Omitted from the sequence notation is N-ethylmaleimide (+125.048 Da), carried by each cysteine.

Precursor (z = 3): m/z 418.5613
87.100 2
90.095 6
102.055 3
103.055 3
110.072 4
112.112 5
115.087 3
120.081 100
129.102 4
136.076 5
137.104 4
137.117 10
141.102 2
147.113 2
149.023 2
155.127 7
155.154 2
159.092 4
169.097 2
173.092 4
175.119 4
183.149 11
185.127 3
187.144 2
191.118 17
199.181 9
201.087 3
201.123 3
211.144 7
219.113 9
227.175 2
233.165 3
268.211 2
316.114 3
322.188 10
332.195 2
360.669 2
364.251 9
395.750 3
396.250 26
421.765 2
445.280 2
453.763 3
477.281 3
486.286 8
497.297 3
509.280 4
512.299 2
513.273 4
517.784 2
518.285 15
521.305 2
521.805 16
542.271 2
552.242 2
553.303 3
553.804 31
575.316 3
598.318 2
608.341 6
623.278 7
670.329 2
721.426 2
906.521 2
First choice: FAEDLR[Label:13C(6)15N(4)]PM[Oxidation]LK[Label:13C(6)15N(2)]
Chance of being right: 99%
Next best: none close
Modified residues: a heavy SILAC label on R6, oxidation on M8 and a heavy SILAC label on K10 | Share of listed intensity explained: 64% | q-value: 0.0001 | Organism: Drosophila melanogaster | Neutral mass: 1252.662 Da
Interpreted peaks: 120.081 = immonium F, 553.804 = y9^2, 396.250 = y6^2, 191.118 = a2, 521.805 = y9-64^2, 518.285 = y8^2, 137.117 = y1-18, 364.251 = y6-64^2, 219.113 = b2, 486.286 = y8-64^2, 155.127 = y1, 173.092 = int(AE-28), 509.280 = y8-18^2, 201.087 = int(AE), 102.055 = immonium E, 453.763 = y7^2, 316.114 = int(AED), 512.299 = y4, 268.211 = y2, 906.521 = y7, 421.765 = y7-64^2

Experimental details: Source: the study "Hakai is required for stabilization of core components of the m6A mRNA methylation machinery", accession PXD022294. Species of origin: Drosophila melanogaster. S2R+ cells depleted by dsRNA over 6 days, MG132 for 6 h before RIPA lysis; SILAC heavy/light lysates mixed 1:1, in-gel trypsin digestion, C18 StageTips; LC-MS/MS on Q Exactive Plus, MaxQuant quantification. Recorded for this sample: strain: S2R+; material: cells; silac mix: Hakai knockdown (heavy) vs lacZ control knockdown (light), forward. Digestion: trypsin. Setup: Q Exactive Plus, HCD.